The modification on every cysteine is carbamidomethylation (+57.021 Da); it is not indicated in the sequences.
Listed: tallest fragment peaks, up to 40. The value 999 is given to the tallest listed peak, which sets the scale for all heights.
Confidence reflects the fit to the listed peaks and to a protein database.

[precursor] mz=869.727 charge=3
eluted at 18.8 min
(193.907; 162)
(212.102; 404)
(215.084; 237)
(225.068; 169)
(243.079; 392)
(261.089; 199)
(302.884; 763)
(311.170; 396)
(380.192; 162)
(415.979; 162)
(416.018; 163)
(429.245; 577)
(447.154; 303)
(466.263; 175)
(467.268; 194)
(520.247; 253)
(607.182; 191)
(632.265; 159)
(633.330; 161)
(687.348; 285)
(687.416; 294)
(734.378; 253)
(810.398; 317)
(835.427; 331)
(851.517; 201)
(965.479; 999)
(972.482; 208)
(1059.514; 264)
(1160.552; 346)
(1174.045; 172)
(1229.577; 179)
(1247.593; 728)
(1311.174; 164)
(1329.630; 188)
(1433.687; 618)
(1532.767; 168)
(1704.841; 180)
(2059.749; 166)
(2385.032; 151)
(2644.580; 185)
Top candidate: [Delta:H(2)C(2)]-M[Oxidation]SGECAPNVSVSVSTSHTTISGGGSR
Reliability: 90%
Mods: an acetaldehyde adduct on the N-terminus and oxidation on M1 | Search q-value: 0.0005 | Source protein: Keratin, type II cytoskeletal 1 (KRT1, P04264) | Position in protein: 493-518 | Residues the ladder does not order: M1-S2, G3-E4, P7-V9, S12-V13, S21-R26
Assignments: 965.479 -> y20 2+, 1247.593 -> y13, 1433.687 -> y15, 212.102 -> int. PN, 311.170 -> int. PNV, 243.079 -> b2-H2O, 1160.552 -> y12, 835.427 -> y9, 810.398 -> y17 2+, 447.154 -> b4, 1059.514 -> y11, 520.247 -> y6, 734.378 -> y8, 972.482 -> y10, 261.089 -> b2, 607.182 -> b5, 1329.630 -> y14-NH3, 1229.577 -> y13-H2O, 1174.045 -> y24 2+, 1532.767 -> y16, 633.330 -> y7

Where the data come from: Organism: Mus musculus. Experimental condition: treatment: anti-DBT antibody pull-down. Protease used: trypsin. Fragmentation was carried out by HCD, with Q Exactive as the instrument.